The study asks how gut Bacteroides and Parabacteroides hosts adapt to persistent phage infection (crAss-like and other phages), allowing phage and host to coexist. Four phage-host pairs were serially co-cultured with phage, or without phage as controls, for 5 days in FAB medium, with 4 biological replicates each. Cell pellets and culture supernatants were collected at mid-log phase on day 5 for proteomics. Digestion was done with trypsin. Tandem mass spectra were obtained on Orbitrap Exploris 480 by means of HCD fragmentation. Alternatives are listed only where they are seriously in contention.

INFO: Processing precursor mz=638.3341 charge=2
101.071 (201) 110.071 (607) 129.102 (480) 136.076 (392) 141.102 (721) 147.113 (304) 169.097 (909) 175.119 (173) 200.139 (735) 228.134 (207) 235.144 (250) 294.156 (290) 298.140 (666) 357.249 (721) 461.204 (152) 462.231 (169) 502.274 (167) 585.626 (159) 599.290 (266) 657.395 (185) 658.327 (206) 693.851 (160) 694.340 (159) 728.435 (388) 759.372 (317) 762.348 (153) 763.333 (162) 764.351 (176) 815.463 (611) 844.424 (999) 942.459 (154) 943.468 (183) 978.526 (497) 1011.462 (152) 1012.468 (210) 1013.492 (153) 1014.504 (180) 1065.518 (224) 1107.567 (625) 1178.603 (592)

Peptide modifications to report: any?
The answer is no.

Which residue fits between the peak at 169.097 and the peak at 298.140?
A difference of 129.043 is observed; it matches glutamate (E), residue mass 129.043.

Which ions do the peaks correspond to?
Q immonium at 101.071, y1-H2O at 129.102, Y immonium at 136.076, a2 at 141.102, y1 at 147.113, b2 at 169.097, b3 at 298.140, b4 at 461.204, b7 at 759.372, y7 at 815.463, y8 at 978.526, y9 at 1107.567

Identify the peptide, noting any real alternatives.
APEYAVQELQK (98%)

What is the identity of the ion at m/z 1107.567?
The peak at m/z 1107.567 is assigned to y9, which represents the last 9 residues (EYAVQELQK), charge 1+.